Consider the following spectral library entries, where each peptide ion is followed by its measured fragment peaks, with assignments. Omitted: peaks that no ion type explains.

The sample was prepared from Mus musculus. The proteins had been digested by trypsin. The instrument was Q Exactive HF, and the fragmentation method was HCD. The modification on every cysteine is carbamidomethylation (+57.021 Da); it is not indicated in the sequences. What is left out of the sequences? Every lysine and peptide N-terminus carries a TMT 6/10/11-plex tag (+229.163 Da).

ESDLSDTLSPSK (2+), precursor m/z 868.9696
230.170: 100 = tag ion
331.217: 18 = a(1)
359.212: 23 = b(1)
376.275: 26 = y(1)
418.249: 3 = a(2)
446.245: 11 = b(2)
463.308: 7 = y(2)
560.360: 62 = y(3)
561.272: 79 = b(3)
647.393: 31 = y(4)
674.356: 11 = b(4)
760.477: 9 = y(5)
761.388: 9 = b(5)
858.404: 3 = b(6)-H2O
861.525: 10 = y(6)
876.415: 39 = b(6)
959.451: 8 = b(7)-H2O
977.463: 15 = b(7)
1062.549: 5 = a(8)
1063.581: 5 = y(8)
1072.534: 5 = b(8)-H2O
1090.545: 11 = b(8)
1159.566: 3 = b(9)-H2O
1176.663: 6 = y(9)
1177.578: 6 = b(9)
P(correct): 99%

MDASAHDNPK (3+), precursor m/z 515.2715
181.109: 10 = AH-CO internal
209.104: 7 = AH internal
230.171: 74 = tag ion
253.093: 22 = HD internal
333.215: 7 = a(1)
361.211: 9 = b(1)
367.136: 4 = HDN internal
376.276: 56 = y(1)
473.329: 100 = y(2)
476.238: 56 = b(2)
479.219: 6 = b(7) 2+
519.281: 5 = a(3)
547.275: 40 = b(3)
569.362: 4 = y(3)-H2O
570.345: 5 = y(3)-NH3
587.372: 17 = y(3)
606.312: 23 = a(4)
616.297: 26 = b(4)-H2O
634.308: 100 = b(4)
677.350: 38 = a(5)
685.372: 4 = y(4)-NH3
687.334: 14 = b(5)-H2O
702.400: 17 = y(4)
705.345: 69 = b(5)
P(correct): 99%